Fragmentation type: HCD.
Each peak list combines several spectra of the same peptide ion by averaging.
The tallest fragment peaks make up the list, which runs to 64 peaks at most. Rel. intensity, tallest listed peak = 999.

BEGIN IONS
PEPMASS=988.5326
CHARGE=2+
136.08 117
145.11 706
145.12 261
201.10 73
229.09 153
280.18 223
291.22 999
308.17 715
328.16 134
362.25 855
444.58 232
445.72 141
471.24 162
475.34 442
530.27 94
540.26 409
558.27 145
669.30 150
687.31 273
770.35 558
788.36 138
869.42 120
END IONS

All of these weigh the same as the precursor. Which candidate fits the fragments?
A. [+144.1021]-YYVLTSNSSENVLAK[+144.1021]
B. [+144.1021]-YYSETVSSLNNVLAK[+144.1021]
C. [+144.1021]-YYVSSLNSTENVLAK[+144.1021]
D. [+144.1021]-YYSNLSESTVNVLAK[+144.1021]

B, i.e. [+144.1021]-YYSETVSSLNNVLAK[+144.1021]. A count of matched b and y ions gives 5 for A, 8 for B, 5 for C and 6 for D.

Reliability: secure
Explained peaks:
immonium Y: 136.08
intact tag: 145.11
int(NN-CO): 201.10
int(NN): 229.09
a1: 280.18
y1: 291.22
b1: 308.17
int(NNV): 328.16
y2: 362.25
b2: 471.24
y3: 475.34
a3: 530.27
b3-H2O: 540.26
b3: 558.27
b4-H2O: 669.30
b4: 687.31
b5-H2O: 770.35
b5: 788.36
b6-H2O: 869.42